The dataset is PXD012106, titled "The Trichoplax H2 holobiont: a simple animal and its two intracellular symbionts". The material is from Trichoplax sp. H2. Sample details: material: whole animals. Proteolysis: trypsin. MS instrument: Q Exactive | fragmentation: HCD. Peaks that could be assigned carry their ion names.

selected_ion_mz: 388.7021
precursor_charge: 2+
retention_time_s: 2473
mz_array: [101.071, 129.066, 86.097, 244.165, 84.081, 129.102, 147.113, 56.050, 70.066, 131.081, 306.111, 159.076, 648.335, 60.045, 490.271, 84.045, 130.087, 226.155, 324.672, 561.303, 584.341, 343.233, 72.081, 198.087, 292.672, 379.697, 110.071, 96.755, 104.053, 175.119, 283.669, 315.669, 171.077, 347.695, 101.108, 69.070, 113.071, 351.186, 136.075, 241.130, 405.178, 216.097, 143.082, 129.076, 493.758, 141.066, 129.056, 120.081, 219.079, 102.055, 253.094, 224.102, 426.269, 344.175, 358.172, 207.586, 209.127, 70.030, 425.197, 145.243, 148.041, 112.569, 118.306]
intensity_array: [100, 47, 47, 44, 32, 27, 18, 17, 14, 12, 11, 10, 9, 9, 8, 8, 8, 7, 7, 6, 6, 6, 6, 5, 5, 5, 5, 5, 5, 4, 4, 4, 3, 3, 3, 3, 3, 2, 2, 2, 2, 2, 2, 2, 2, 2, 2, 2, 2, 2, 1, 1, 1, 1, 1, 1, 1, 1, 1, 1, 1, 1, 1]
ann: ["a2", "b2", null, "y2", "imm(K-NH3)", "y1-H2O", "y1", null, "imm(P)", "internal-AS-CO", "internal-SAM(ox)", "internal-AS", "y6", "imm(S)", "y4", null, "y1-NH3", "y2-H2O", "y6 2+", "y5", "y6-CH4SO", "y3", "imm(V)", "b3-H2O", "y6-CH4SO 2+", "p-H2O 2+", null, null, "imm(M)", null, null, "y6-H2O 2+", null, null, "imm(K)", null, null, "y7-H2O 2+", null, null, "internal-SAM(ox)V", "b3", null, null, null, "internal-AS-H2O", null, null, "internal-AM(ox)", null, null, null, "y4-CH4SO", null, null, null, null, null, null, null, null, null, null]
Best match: GASAM(ox)VPK (secure, 99%)
Elemental formula: C32H57N9O11S | Monoisotopic mass: 775.3898 Da | Intensity explained: 77% | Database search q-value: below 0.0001 | Protein: TCTP domain-containing protein (TRIADDRAFT_36985, B3RLY3) | Residues: 114-121